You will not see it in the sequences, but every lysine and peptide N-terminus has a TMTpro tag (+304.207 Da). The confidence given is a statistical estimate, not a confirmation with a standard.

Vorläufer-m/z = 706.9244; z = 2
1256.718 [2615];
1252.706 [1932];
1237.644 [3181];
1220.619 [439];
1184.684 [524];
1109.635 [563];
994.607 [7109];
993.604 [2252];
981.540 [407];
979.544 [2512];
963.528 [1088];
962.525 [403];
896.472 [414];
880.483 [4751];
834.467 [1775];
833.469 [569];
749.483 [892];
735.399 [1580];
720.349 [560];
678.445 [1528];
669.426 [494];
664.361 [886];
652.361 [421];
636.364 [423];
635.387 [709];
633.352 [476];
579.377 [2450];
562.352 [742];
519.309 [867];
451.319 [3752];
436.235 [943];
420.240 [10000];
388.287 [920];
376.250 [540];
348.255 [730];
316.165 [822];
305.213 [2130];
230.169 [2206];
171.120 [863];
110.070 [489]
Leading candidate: DPFAVQK (confidence 0.98)
Chemical formula: C53[13C]14H107N11[15N]4O17
Calculated monoisotopic mass: 1411.8320 Da
Precursor error: +1.6 ppm
Explained intensity: 45%
Bond coverage: 5 of 6
Fragment assignments:
420.240: b1
451.319: y1
579.377: y2
993.604: y6
305.213: whole tag
834.467: b5
735.399: b4
678.445: y3
749.483: y4
664.361: b3
316.165: int PFA
562.352: y2-NH3
636.364: a3
962.525: b6

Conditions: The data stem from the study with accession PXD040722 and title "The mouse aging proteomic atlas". Source species: Mus musculus. The proteins had been digested by trypsin. MS instrument: Orbitrap Fusion Lumos.